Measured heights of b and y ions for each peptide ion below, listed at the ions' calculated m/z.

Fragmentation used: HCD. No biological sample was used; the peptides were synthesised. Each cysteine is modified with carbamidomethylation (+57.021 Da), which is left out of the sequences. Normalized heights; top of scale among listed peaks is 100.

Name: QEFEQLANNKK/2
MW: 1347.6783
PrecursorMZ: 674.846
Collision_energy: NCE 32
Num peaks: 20
147.1128 30 y1
258.1085 71 b2
275.2078 26 y2
389.2507 21 y3
405.1768 45 b3
408.2403 5 y7++
472.7616 8 y8++
503.2936 45 y4
534.2195 13 b4
546.2958 22 y9++
574.3307 100 y5
601.7936 9 b10++
610.8171 8 y10++
662.2780 3 b5
687.4148 79 y6
775.3621 2 b6
815.4734 49 y7
944.5160 48 y8
1091.5844 73 y9
1220.6270 8 y10

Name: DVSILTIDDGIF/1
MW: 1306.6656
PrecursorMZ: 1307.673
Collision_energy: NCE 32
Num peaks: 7
166.0863 9 y1
215.1026 58 b2
279.1703 8 y2
302.1347 100 b3
415.2187 41 b4
528.3028 17 b5
629.3505 13 b6

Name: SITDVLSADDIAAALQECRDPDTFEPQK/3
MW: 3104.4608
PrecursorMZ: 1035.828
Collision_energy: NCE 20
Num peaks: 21
201.1234 36 b2
302.1711 19 b3
372.2242 9 y3
417.1980 40 b4
516.2664 78 b5
629.3505 33 b6
716.3825 17 b7
749.3828 8 y6
952.9440 14 y16++
961.4625 16 y8
988.4625 10 y17++
1015.4966 27 b19++
1017.4735 26 b10
1102.5181 11 y19++
1121.5365 9 b21++
1160.0315 28 y20++
1195.5500 41 y21++
1239.0660 100 y22++
1295.6082 57 y23++
1345.1423 13 y24++
1402.6558 12 y25++

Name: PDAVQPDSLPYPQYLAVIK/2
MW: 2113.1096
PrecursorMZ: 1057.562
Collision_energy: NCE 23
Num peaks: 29
147.1128 2 y1
213.0870 2 b2
260.1969 7 y2
284.1241 13 b3
359.2653 5 y3
383.1925 27 b4
430.3024 5 y4
511.2511 100 b5
543.3865 3 y5
608.3038 2 b6
706.4498 2 y6
723.3308 10 b7
802.4401 5 y14++
810.3629 6 b8
866.4694 15 y15++
916.0037 3 y16++
923.4469 44 b9
931.5612 15 y8
951.5222 3 y17++
1020.4996 1 b10
1094.6245 2 y9
1183.5630 8 b11
1191.6772 54 y10
1304.7612 6 y11
1391.7933 6 y12
1506.8203 1 y13
1603.8730 36 y14
1731.9316 3 y15
1854.9272 1 b17

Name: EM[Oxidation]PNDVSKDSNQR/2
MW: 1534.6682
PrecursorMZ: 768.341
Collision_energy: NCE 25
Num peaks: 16
175.1190 1 y1
277.0853 12 b2
303.1775 1 y2
504.2525 12 y4
603.2079 2 b5
619.2794 6 y5
630.3024 100 y11++
702.2763 5 b6
703.8201 12 y12++
747.3744 3 y6
834.4064 15 y7
933.4749 7 y8
1032.4303 4 b9
1048.5018 3 y9
1162.5447 1 y10
1259.5974 21 y11

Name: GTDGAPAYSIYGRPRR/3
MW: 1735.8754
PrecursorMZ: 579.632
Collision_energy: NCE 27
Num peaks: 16
159.0764 4 b2
175.1190 5 y1
274.1034 2 b3
331.1248 2 b4
402.1619 6 b5
402.7330 1 y6++
428.2728 1 y3
459.2750 1 y7++
502.7910 2 y8++
584.3227 3 y9++
619.8412 3 y10++
668.3677 100 y11++
703.8862 5 y12++
732.3969 15 y13++
781.8892 1 b15++
789.9104 23 y14++

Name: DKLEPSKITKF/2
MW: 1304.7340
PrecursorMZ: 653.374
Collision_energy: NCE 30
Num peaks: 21
166.0863 4 y1
244.1292 43 b2
294.1812 21 y2
357.2133 34 b3
395.2289 12 y3
410.7500 7 y7++
486.2558 49 b4
508.3130 7 y4
531.8134 3 y9++
570.8348 46 b10++
583.3086 2 b5
595.8608 25 y10++
636.4079 3 y5
670.3406 2 b6
723.4399 3 y6
798.4356 5 b7
820.4927 100 y7
911.5197 9 b8
949.5353 36 y8
1012.5673 17 b9
1062.6194 38 y9